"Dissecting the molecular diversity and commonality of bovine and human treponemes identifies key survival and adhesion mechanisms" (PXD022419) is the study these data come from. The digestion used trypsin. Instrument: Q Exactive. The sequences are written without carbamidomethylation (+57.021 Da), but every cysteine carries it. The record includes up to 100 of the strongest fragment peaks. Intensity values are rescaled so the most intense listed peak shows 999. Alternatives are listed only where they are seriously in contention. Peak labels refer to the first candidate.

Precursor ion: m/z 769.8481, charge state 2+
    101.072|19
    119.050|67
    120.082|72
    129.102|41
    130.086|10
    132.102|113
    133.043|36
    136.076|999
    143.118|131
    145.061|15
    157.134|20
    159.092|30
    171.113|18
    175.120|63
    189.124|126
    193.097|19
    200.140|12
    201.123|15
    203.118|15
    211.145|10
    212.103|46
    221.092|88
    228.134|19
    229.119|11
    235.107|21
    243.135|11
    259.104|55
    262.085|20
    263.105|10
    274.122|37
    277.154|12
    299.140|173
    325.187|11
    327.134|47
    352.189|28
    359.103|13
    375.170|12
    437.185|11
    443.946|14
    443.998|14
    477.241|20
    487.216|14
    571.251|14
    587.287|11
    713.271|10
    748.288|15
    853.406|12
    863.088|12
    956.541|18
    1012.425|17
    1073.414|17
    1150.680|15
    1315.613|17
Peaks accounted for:
136.08: Y immonium
299.14: int YY-CO
189.12: y2
132.10: y1
221.09: int YG
259.10: b3
327.13: int YY
274.12: int CL
133.04: C(cam) immonium
352.19: y3
262.09: int TC
193.10: int YG-CO
228.13: int NL
171.11: y2-H2O
145.06: b2
201.12: int LD-CO
748.29: b7
487.22: b5
277.15: int LY
200.14: int NL-CO
375.17: int TCL
229.12: int LD
437.19: int CLY
What it could be:
- SGNLDTCLYYYGL (secure, 99%)
Molecular formula: C69H99N15O23S
Monoisotopic mass: 1537.6759 Da
Precursor mass error: +3.7 ppm
Matched intensity: 71%
Bonds covered: 7 of 12
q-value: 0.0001
Protein: Uncharacterized protein (HMPREF9195_00981, A0AA87NR40)
Location: 384-396
Order not shown by the fragments: S1-G2, L4-D5, T6-C7, L8-Y10